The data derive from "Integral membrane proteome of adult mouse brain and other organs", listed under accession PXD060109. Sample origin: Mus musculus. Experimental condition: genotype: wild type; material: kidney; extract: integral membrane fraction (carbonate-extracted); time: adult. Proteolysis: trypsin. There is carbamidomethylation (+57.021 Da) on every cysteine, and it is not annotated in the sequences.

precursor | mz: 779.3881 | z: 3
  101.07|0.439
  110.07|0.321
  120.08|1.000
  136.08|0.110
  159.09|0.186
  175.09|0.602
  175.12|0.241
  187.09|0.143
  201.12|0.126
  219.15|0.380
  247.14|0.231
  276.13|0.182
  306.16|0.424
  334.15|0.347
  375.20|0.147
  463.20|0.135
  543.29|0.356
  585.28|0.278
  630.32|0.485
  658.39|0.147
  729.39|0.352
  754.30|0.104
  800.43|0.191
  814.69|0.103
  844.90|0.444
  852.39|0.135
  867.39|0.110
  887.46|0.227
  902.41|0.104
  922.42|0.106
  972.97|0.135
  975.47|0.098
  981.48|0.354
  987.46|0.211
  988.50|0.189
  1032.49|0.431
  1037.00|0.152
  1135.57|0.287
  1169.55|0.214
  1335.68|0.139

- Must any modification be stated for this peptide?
  No, none to report.

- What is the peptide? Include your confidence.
  * VFQPMFNHSIFTSAVSPAAER [very strong]

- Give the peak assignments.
  101.07 immonium Q, 110.07 immonium H, 120.08 immonium F, 175.12 y1, 201.12 int(SI), 219.15 a2, 247.14 b2, 276.13 int(FQ), 375.20 b3, 543.29 y5, 585.28 b5-H2O, 630.32 y6, 729.39 y7, 800.43 y8, 887.46 y9, 972.97 b18-NH3++, 981.48 b18++, 988.50 y10, 1037.00 y19-NH3++, 1135.57 y11, 1335.68 y13
Probably mixed in: FWEVISDEHGIDPTGTYHGDSDLQLER/4 at m/z 779.86, with 334.15 b2, 463.20 b3, 975.47 y8, 1032.49 y9, 1169.55 y10